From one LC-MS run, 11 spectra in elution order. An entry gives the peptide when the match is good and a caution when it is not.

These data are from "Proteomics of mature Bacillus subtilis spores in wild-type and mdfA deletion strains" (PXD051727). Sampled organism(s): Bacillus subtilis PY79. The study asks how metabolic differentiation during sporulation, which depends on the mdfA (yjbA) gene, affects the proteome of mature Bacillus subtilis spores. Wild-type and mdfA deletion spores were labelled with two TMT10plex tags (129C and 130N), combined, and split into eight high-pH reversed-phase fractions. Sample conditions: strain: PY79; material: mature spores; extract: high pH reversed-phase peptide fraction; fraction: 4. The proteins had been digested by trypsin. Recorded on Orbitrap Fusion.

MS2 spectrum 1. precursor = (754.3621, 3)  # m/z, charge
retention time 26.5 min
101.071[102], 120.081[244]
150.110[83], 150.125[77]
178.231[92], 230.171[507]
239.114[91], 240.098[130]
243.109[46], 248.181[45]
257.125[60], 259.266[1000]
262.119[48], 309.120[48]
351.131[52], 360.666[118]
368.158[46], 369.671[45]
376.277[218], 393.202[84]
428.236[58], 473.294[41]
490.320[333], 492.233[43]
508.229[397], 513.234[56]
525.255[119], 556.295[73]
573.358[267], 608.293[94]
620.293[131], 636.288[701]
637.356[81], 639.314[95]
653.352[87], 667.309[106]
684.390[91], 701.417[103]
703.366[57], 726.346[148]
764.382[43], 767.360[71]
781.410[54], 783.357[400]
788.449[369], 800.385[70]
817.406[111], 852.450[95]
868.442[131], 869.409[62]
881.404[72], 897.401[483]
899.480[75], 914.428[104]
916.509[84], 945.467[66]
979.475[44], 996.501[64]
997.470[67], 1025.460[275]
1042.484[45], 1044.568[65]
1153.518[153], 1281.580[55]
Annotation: 376.277 y1, 490.320 y2, 637.356 y3, 852.450 y5, 393.202 b1, 508.229 b2, 636.288 b3, 783.357 b4, 897.401 b5, 1025.460 b6, 1153.518 b7, 1281.580 b8, 473.294 y2-NH3, 573.358 y3-CH4SO, 701.417 y4-CH4SO, 788.449 y5-CH4SO, 916.509 y6-CH4SO, 1044.568 y7-CH4SO, 608.293 a3, 869.409 a5, 997.470 a6, 101.071 Q immonium, 120.081 F immonium, 230.171 intact tag
Best match: [TMT6plex]-M[Dioxidation]DQFNQQQQSQM[Oxidation]NK[TMT6plex]
Confidence: probable

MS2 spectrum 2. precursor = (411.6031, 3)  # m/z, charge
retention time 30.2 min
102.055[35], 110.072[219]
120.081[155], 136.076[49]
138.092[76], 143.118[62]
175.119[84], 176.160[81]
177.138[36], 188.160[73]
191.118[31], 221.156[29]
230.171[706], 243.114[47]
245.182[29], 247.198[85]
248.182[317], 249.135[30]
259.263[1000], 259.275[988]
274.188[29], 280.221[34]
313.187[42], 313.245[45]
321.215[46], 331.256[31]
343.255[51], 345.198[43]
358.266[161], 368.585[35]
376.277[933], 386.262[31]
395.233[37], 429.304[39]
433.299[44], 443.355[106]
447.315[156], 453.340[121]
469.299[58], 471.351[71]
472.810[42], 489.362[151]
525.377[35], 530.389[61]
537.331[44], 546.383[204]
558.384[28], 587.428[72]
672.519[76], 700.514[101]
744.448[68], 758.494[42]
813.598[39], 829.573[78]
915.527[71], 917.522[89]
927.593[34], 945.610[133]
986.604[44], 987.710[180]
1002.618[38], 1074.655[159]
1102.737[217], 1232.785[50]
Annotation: 376.277 y1, 489.362 y2, 245.182 y2^2, 546.383 y3, 358.266 b1, 471.351 b2, 558.384 b3, 744.448 b5, 453.340 b2-H2O, 443.355 a2, 530.389 a3, 102.055 E immonium, 230.171 intact tag
Best match: [TMT6plex]-KLSEGIK[TMT6plex]
Confidence: possible
Alternatives: K[TMT6plex]LSEGIK[TMT6plex] - unlikely

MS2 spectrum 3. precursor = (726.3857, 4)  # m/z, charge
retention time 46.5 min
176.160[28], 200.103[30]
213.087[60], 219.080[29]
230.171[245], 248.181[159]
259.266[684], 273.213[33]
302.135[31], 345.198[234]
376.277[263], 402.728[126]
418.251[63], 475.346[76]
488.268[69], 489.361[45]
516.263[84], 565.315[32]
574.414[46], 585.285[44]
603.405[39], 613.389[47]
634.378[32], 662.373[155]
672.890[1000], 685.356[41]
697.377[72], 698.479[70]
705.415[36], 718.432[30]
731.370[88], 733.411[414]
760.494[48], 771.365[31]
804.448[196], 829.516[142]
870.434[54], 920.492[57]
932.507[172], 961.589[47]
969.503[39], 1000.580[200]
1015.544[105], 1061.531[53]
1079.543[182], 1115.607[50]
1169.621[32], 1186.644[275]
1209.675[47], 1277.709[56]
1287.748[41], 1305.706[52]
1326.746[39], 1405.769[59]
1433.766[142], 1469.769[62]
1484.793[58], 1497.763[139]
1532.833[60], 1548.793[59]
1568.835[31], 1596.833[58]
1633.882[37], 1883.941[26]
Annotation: 376.277 y1, 489.361 y2, 603.405 y3, 718.432 y4, 920.492 y6, 961.589 b4, 1209.675 b6, 685.356 b7^2, 1497.763 b8, 1596.833 b9, 1883.941 b12, 1305.706 b7-CH4SO, 1433.766 b8-CH4SO, 1532.833 b9-CH4SO, 1633.882 b10-CH4SO, 1469.769 a8, 1568.835 a9, 230.171 intact tag
Best match: [TMT6plex]-YK[TMT6plex]PNM[Oxidation]TC[Carbamidomethyl]QVTGEVSDDNLK[TMT6plex]
Confidence: probable

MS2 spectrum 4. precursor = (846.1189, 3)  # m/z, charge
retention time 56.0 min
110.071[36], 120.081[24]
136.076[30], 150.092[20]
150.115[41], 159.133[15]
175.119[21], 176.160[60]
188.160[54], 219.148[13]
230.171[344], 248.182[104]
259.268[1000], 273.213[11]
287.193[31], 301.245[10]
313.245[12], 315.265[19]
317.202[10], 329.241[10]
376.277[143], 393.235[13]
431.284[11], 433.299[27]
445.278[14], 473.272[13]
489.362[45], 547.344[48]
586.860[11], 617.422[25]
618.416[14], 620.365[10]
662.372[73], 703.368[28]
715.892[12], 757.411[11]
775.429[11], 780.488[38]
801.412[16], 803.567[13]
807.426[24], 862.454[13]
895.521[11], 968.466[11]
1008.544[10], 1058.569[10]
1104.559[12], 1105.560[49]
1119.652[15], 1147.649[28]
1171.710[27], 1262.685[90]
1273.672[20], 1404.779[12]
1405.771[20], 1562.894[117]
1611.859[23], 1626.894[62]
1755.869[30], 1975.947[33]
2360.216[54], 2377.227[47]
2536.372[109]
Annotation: 376.277 y1, 489.362 y2, 617.422 y4, 780.488 y5, 895.521 y6, 1058.569 y7, 1273.672 y9, 287.193 b1, 473.272 b2, 703.368 b4, 1147.649 b6, 1262.685 b7, 1755.869 b11, 1975.947 b13, 445.278 a2, 136.076 Y immonium, 230.171 intact tag
Best match: [TMT6plex]-GWTESK[TMT6plex]DTNYDYGAIK[TMT6plex] via the M+1 peak
Confidence: confident

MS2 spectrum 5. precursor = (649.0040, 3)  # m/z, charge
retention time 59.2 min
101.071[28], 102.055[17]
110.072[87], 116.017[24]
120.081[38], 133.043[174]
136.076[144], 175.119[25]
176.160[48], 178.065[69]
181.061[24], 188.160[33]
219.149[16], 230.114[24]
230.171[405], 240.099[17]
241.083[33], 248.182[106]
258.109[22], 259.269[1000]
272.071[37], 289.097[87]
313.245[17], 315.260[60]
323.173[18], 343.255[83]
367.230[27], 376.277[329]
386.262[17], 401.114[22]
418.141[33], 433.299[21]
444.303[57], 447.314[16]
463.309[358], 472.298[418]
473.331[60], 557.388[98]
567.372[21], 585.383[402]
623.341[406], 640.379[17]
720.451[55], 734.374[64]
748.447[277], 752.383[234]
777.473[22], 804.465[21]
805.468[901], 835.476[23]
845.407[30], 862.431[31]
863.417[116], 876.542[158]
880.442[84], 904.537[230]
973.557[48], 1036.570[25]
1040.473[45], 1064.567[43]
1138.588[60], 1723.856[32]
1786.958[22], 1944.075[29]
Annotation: 376.277 y1, 463.309 y2, 623.341 y3, 752.383 y4, 880.442 y5, 1040.473 y6, 343.255 b1, 472.298 b2, 585.383 b3, 748.447 b4, 805.468 b5, 904.537 b6, 1064.567 b7, 734.374 y4-H2O, 862.431 y5-H2O, 863.417 y5-NH3, 567.372 b3-H2O, 315.260 a1, 444.303 a2, 557.388 a3, 720.451 a4, 777.473 a5, 876.542 a6, 1036.570 a7, 230.114 int. QE-CO, 240.099 int. QE-H2O, 258.109 int. QE, 289.097 int. C[Carbamidomethyl]Q, 418.141 int. C[Carbamidomethyl]QE, 101.071 Q immonium, 102.055 E immonium, 133.043 C(cam) immonium, 136.076 Y immonium, 230.171 intact tag
Best match: [TMT6plex]-LEIYGVC[Carbamidomethyl]QEC[Carbamidomethyl]SK[TMT6plex] via the M+1 peak
Confidence: confident

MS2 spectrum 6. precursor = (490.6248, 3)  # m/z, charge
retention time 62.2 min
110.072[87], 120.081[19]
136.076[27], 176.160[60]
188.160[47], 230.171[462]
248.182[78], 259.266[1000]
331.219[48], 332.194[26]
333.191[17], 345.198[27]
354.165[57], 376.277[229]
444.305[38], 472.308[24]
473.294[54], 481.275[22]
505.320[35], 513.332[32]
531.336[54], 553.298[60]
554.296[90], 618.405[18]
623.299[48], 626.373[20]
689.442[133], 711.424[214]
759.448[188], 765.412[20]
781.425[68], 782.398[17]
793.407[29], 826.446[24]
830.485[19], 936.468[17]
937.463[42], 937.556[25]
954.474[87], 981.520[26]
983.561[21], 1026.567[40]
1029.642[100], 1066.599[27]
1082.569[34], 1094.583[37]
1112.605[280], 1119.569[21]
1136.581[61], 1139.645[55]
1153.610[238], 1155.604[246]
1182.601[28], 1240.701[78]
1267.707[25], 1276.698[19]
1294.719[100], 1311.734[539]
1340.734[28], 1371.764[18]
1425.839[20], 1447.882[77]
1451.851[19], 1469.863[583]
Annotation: 376.277 y1, 505.320 y2, 618.405 y3, 689.442 y4, 826.446 y5, 1026.567 y7, 1139.645 y8, 331.219 b1, 444.305 b2, 531.336 b3, 781.425 b5, 1469.863 precursor, 230.171 intact tag
Best match: [TMT6plex]-TLSIDAIEK[TMT6plex] + a sodium ion in place of a proton (+21.982 Da) (site open)
Confidence: possible

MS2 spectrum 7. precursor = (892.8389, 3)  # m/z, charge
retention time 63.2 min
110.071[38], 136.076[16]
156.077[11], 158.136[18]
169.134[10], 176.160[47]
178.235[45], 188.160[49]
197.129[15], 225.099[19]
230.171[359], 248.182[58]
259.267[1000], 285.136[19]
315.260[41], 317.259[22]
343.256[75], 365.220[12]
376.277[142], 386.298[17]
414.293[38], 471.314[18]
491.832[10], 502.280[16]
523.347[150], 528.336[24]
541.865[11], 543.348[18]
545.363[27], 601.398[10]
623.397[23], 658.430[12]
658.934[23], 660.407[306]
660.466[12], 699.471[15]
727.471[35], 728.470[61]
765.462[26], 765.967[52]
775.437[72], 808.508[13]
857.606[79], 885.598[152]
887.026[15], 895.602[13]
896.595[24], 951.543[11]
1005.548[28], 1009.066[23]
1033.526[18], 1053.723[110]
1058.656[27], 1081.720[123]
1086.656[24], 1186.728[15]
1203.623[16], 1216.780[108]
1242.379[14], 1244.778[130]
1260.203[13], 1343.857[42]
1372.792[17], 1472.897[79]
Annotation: 376.277 y1, 523.347 y2, 660.407 y3, 775.437 y4, 1033.526 y6, 1203.623 y8, 343.256 b1, 414.293 b2, 471.314 b3, 528.336 b4, 885.598 b5, 491.832 b6^2, 1081.720 b7, 1244.778 b8, 1343.857 b9, 1472.897 b10, 765.462 b11^2, 315.260 a1, 386.298 a2, 857.606 a5, 1053.723 a7, 543.348 int. AGGK[TMT6plex], 110.071 H immonium, 136.076 Y immonium, 230.171 intact tag, 765.967 b11^2 isotope
Best match: [TMT6plex]-LAGGK[TMT6plex]PVYVEGLEEN[Deamidated]HFK[TMT6plex] via the M+1 peak
Confidence: probable

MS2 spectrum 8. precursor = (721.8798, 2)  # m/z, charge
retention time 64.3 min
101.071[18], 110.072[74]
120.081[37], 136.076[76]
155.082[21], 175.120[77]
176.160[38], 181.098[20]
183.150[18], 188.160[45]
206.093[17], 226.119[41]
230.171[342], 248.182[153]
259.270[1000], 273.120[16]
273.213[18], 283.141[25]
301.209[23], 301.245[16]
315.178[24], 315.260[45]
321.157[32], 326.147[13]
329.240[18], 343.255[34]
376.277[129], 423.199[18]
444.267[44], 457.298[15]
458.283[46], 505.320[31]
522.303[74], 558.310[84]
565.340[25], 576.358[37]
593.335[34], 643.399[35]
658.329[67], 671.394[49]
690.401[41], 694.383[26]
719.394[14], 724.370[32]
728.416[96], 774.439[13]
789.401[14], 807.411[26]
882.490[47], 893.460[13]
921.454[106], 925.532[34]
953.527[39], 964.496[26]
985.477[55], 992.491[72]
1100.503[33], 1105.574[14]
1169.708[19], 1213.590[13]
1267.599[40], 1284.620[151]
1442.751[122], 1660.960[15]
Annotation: 175.120 y1, 522.303 y4, 985.477 y8, 1100.503 y9, 343.255 b1, 458.283 b2, 807.411 b5, 921.454 b6, 992.491 b7, 1105.574 b8, 321.157 y2-NH3, 789.401 b5-H2O, 315.260 a1, 893.460 a6, 964.496 a7, 1442.751 precursor, 120.081 F immonium, 136.076 Y immonium, 230.171 intact tag
Best match: [TMT6plex]-LN[Deamidated]FDSNALYR
Confidence: probable
Alternatives: [TMT6plex]-LNFDSN[Deamidated]ALYR - unlikely

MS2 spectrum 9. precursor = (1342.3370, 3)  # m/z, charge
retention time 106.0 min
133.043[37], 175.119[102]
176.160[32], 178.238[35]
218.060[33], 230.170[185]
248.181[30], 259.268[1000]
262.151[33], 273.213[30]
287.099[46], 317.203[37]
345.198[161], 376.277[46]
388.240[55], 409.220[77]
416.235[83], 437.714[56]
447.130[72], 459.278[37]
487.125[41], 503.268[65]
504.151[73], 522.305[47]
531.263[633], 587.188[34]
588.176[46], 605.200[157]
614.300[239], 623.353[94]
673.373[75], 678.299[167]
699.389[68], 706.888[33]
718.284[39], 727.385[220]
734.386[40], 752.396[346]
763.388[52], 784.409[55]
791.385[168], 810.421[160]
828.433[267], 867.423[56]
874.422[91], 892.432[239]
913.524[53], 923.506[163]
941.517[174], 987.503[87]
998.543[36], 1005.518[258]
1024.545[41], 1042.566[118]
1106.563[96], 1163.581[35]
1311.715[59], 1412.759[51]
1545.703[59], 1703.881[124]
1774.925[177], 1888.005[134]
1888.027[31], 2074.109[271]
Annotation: 175.119 y1, 262.151 y2, 409.220 y3, 522.305 y4, 623.353 y5, 752.396 y6, 867.423 y7, 1311.715 y9, 1412.759 y10, 706.888 y10^2, 1703.881 y12, 1774.925 y13, 1888.005 y14, 2074.109 y16, 345.198 b1, 416.235 b2, 531.263 b3, 678.299 b4, 791.385 b5, 892.432 b6, 1005.518 b7, 1106.563 b8, 1163.581 b9, 734.386 y6-H2O, 614.300 b4-CH4SO, 727.385 b5-CH4SO, 828.433 b6-CH4SO, 874.422 b6-H2O, 941.517 b7-CH4SO, 987.503 b7-H2O, 1042.566 b8-CH4SO, 1545.703 b13-CH4SO, 317.203 a1, 388.240 a2, 503.268 a3, 763.388 a5, 218.060 int. GC[Carbamidomethyl], 287.099 int. GND, 447.130 int. C[Carbamidomethyl]GND, 133.043 C(cam) immonium, 230.170 intact tag
Best match: [TMT6plex]-DADM[Oxidation]ITITGC[Carbamidomethyl]GNDLIDSVLAYQTSK[TMT6plex]DETIFSR via the M+1 peak
Confidence: probable
Alternatives: [TMT6plex]-DADM[Oxidation]ITITGC[Carbamidomethyl]GN[Deamidated]DLIDSVLAYQTSK[TMT6plex]DETIFSR - unlikely

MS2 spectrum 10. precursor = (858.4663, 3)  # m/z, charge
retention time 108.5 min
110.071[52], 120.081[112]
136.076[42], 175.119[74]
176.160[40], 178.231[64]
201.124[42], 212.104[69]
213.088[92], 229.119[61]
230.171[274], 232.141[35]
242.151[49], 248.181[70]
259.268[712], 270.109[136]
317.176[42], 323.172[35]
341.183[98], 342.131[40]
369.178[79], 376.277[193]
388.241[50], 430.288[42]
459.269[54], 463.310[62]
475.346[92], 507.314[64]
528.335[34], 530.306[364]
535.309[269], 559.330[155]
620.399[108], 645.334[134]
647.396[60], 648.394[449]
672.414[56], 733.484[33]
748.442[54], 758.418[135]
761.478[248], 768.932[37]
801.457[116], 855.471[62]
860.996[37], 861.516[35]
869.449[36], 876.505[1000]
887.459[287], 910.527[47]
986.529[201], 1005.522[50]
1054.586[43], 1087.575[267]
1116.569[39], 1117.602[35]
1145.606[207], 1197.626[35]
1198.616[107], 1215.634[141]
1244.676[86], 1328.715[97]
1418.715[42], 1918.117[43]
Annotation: 175.119 y1, 232.141 y2, 459.269 y5, 530.306 y6, 645.334 y7, 323.172 y7^2, 758.418 y8, 887.459 y9, 986.529 y10, 1087.575 y11, 1215.634 y12, 1328.715 y13, 388.241 b2, 535.309 b3, 648.394 b4, 761.478 b5, 876.505 b6, 1145.606 b9, 1244.676 b10, 869.449 y9-H2O, 1197.626 y12-H2O, 1198.616 y12-NH3, 507.314 a3, 620.399 a4, 733.484 a5, 201.124 int. TV, 213.088 int. DP, 229.119 int. ID, 242.151 int. IQ, 270.109 int. PDG, 369.178 int. PDGV, 120.081 F immonium, 230.171 intact tag
Best match: [TMT6plex]-GTFIIDPDGVIQTVEIN[Deamidated]AGGIGR via the M+1 peak
Confidence: probable

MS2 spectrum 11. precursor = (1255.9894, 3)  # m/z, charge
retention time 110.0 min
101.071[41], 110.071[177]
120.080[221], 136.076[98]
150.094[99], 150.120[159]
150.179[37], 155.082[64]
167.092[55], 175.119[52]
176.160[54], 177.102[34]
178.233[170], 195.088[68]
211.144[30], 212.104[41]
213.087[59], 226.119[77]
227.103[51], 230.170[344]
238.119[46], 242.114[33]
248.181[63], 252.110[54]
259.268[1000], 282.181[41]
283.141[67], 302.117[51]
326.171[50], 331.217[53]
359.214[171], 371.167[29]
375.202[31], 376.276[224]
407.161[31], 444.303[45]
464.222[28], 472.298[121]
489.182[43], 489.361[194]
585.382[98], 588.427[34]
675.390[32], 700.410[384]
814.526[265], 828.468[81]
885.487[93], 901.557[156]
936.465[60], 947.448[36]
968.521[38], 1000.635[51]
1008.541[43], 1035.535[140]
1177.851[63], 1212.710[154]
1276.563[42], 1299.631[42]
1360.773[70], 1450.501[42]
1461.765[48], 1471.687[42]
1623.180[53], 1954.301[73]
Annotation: 376.276 y1, 489.361 y2, 588.427 y3, 814.526 y5, 901.557 y6, 1000.635 y7, 1212.710 y9, 359.214 b1, 472.298 b2, 585.382 b3, 700.410 b4, 828.468 b5, 885.487 b6, 968.521 b7-CH4SO, 1299.631 b10-CH4SO, 331.217 a1, 444.303 a2, 252.110 int. GHG, 326.171 int. PEV, 375.202 int. IFN, 101.071 Q immonium, 110.071 H immonium, 120.080 F immonium, 230.170 intact tag
Best match: [TMT6plex]-EILDQGM[Oxidation]ESDGFIFNLGHGVFPDVSPEVLK[TMT6plex] via the M+2 peak
Confidence: probable